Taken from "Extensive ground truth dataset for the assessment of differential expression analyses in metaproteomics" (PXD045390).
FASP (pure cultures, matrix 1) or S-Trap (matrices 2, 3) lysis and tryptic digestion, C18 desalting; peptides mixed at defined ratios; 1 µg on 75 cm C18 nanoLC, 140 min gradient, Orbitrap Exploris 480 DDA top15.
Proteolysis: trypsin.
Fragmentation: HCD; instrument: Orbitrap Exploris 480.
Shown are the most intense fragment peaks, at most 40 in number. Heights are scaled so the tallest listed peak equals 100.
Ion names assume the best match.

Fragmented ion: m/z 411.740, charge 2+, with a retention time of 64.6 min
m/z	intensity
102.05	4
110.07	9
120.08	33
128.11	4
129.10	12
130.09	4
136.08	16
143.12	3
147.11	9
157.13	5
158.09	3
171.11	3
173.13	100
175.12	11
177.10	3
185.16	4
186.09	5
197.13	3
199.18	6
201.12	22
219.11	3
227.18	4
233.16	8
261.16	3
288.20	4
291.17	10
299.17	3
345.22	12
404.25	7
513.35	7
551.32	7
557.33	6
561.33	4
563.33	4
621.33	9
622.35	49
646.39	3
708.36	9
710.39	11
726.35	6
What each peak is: y1 +K at 147.11 | y3 +GS at 291.17 | y4 +I at 404.25 | y5 +F at 551.32 | y6 +A at 622.35 | b2 +SI at 201.12 | y1-18 at 129.10 | y1-17 at 130.09 | a2 at 173.13 | int IG-28 at 143.12 | int IG at 171.11 | int AF at 219.11 | int FI-28 at 233.16 | int FI at 261.16 | immonium F at 120.08
Possible sequences:
* SIAFIGSK 0.99
Elemental formula: C38H63N9O11
Matched intensity: 64%
Backbone bonds with an ion: 5 of 7
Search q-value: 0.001
Observed mass: 821.465 Da
Stretches of unproven order: S1-I2, G6-S7